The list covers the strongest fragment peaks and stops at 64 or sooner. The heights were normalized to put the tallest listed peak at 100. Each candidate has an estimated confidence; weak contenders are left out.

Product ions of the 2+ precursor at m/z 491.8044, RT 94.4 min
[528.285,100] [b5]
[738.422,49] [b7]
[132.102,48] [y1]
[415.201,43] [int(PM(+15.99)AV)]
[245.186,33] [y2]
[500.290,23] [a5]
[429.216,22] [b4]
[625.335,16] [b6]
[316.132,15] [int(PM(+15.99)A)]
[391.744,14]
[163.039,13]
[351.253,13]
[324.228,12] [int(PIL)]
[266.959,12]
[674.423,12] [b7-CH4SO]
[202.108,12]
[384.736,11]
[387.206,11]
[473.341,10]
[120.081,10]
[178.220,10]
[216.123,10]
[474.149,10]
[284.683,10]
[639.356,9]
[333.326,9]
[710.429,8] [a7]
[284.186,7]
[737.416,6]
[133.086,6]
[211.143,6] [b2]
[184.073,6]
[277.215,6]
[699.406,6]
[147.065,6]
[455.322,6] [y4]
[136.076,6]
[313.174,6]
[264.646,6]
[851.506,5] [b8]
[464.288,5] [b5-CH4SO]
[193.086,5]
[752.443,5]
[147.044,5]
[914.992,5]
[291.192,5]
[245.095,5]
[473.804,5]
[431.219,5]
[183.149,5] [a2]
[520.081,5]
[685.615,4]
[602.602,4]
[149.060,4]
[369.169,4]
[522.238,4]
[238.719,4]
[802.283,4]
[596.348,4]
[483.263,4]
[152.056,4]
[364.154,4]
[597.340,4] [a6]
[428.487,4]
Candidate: LPM(+15.99)AVPILL
Posterior probability: 80%
Not ruled out: GGRGSLPLLL [15%]
The fragments do not clearly separate these candidates.
Precursor neutral mass: 981.594 Da

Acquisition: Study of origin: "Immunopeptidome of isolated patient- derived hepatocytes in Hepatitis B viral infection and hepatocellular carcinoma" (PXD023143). The sample material stems from Homo sapiens. Undigested sample; no protease applied. Spectra were acquired by HCD fragmentation; the instrument was Orbitrap Fusion Lumos.